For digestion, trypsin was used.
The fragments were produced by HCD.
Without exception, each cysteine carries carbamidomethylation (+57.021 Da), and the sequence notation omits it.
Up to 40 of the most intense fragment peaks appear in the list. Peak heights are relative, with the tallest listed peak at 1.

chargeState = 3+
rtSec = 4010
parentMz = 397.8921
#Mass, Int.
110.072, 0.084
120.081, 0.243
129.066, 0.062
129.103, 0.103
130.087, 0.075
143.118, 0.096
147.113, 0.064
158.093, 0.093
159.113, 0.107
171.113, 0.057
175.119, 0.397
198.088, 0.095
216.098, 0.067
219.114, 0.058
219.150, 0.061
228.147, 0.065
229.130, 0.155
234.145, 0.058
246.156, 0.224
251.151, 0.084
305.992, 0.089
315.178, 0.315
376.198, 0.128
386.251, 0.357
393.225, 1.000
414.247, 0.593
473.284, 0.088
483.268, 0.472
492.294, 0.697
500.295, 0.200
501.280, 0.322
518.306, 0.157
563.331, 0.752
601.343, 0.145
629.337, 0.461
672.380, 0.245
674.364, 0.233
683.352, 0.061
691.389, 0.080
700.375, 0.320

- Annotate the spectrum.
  {"175.119": "y1 +R", "246.156": "y2 +A", "393.225": "y3 +F", "492.294": "y4 +V", "563.331": "y5 +A", "691.389": "y6 +Q", "228.147": "b2 +RA", "315.178": "b3 +S", "158.093": "b3++", "414.247": "b4 +V", "501.280": "b5 +S", "629.337": "b6 +Q", "700.375": "b7 +A", "229.130": "y2-NH3", "376.198": "y3-NH3", "674.364": "y6-NH3", "483.268": "b5-H2O", "683.352": "b7-NH3", "386.251": "a4", "473.284": "a5", "601.343": "a6", "672.380": "a7", "143.118": "internal AV-CO", "171.113": "internal AV", "198.088": "internal SQ-H2O", "216.098": "internal SQ", "219.114": "internal FA", "120.081": "imm(F)"}

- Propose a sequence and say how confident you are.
  RASVSQAVFAR (prob. 99%)

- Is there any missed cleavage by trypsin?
  The peptide has 1, after R1.